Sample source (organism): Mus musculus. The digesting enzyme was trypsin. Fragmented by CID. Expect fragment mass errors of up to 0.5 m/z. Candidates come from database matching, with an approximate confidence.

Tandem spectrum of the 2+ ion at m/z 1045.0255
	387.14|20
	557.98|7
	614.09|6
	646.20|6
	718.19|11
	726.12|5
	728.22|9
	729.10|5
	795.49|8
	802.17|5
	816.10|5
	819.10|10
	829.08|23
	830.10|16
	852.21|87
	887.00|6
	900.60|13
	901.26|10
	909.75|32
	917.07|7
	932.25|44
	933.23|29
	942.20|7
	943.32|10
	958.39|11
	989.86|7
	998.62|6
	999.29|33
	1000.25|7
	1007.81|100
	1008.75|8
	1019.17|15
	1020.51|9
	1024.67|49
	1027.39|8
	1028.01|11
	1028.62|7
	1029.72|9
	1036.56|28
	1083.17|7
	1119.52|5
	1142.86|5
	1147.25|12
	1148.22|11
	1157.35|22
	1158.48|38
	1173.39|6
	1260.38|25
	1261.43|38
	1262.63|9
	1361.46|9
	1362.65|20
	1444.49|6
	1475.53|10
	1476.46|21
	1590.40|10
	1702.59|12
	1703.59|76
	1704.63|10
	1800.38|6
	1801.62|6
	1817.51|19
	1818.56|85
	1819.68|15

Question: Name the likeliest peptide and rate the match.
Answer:
- [+229.1629]-AC[+57.0215]ADATLSQITNNIDPVG	99%

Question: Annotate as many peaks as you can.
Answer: y4 at 387.14, y6 at 614.09, b5 at 718.19, y7 at 728.22, b6-17 at 802.17, b6 at 819.10, y8 at 829.08, b7 at 932.25, b7 iso1 at 933.23, y9 at 942.20, b8 at 1019.17, b9 at 1147.25, y11 at 1157.35, b10 at 1260.38, b11 at 1361.46, b12 at 1475.53, b14 at 1702.59, b15 at 1817.51

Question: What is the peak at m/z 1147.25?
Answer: The peak at m/z 1147.25 is the ion b9, which here means the first 9 residues (ACADATLSQ), charge 1+.

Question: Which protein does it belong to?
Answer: Guanine nucleotide-binding protein G(I)/G(S)/G(T) subunit beta-1 (Gnb1, P62874), residues 24 to 41.

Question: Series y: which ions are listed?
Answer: y4, y6, y7, y8, y9 and y11.